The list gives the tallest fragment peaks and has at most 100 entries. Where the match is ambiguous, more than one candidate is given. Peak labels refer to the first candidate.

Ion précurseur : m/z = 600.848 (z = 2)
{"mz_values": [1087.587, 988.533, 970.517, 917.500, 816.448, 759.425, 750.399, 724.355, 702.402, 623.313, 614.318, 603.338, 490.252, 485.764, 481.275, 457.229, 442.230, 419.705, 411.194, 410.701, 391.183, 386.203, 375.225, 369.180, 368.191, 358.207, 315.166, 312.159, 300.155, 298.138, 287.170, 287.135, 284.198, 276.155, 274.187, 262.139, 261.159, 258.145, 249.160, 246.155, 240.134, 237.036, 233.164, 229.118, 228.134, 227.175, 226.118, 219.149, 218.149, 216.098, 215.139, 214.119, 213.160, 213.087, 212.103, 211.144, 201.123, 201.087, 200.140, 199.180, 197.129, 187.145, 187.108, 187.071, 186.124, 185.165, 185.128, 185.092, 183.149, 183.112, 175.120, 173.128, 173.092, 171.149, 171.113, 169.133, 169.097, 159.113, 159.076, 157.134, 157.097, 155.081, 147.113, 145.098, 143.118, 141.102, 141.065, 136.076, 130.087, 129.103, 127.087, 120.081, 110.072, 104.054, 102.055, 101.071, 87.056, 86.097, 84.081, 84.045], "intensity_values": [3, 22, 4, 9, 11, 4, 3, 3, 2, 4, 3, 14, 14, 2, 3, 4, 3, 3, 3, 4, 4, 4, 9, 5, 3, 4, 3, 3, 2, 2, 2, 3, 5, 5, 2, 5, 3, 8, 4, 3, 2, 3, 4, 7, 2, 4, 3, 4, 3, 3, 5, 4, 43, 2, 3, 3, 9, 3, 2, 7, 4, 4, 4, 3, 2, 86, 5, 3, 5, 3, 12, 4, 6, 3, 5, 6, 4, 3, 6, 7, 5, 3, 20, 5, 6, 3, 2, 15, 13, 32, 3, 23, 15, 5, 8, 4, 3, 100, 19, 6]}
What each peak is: 147.113: y1, 262.139: y2, 375.225: y3, 490.252: y4, 603.338: y5, 702.402: y6, 759.425: y7, 816.448: y8, 917.500: y9, 988.533: y10, 1087.587: y11, 213.160: b2, 284.198: b3, 129.103: y1-18, 130.087: y1-17, 970.517: y10-18, 485.764: y10-18^2, 481.275: b6-18, 185.165: a2, 141.065: internal TG-18, 143.118: internal VA-28, 145.098: internal AT-28, 155.081: internal AT-18, 157.097: internal GV, 159.076: internal TG, 171.113: internal VA, 173.092: internal AT, 201.123: internal LD-28, 214.119: internal GGV, 216.098: internal TGG, 229.118: internal LD, 287.135: internal ATGG, 315.166: internal TGGV, 457.229: internal LDLD, 84.081: immonium K-17, 86.097: immonium L/I
Top hit: IVATGGVLDLDK, almost certain
Modifications: none; Molecular formula: C53H93N13O18; Theoretical neutral mass: 1199.6762 Da; Matched intensity: 63%; Bond coverage: 11 of 11; From protein: Bms1-type G domain-containing protein (CELE_Y61A9LA.10, Q9N306); Residues: 782-793; Protein's organism: Caenorhabditis elegans

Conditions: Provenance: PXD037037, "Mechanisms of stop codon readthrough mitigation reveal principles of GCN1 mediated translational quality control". The study's record names Caenorhabditis elegans and Homo sapiens. The proteins had been digested by trypsin. The measurements used Q Exactive HF as the mass spectrometer and HCD for fragmentation.